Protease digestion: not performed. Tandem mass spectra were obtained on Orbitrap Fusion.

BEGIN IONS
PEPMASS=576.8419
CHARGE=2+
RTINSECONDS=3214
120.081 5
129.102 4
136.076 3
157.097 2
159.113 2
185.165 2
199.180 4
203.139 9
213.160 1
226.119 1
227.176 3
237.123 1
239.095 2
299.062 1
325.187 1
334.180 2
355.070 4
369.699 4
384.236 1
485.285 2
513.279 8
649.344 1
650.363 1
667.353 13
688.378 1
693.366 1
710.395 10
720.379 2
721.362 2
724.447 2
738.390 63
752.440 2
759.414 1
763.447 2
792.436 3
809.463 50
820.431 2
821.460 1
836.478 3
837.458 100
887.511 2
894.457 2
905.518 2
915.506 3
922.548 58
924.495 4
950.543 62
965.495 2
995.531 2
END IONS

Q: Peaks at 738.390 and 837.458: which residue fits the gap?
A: Gap: 99.068 | Match: valine (V) | Residue mass: 99.068

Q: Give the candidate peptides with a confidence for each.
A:
1) RVQEPGAVLLA [very high, 99%]

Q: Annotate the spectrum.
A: int(VL-CO) at 185.165, int(LL-CO) at 199.180, y2 at 203.139, int(VL) at 213.160, int(PGA) at 226.119, int(LL) at 227.176, int(PGAV) at 325.187, b6 2+ at 334.180, b7 2+ at 369.699, b3 at 384.236, a4 at 485.285, b4 at 513.279, b6-H2O at 649.344, b6 at 667.353, a7 at 710.395, b7-H2O at 720.379, b7-NH3 at 721.362, b7 at 738.390, a8 at 809.463, b8-NH3 at 820.431, b8 at 837.458, a9 at 922.548, b9 at 950.543

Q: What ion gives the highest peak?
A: At m/z 837.458 the ion is b8, which denotes the first 8 residues (RVQEPGAV), charge 1+.

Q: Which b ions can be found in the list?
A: b3, b4, b6, b7, b8 and b9.

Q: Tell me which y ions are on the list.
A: y2.

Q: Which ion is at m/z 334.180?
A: Peak at m/z 334.180, assigned b6 2+: the first 6 residues (RVQEPG), charge 2+.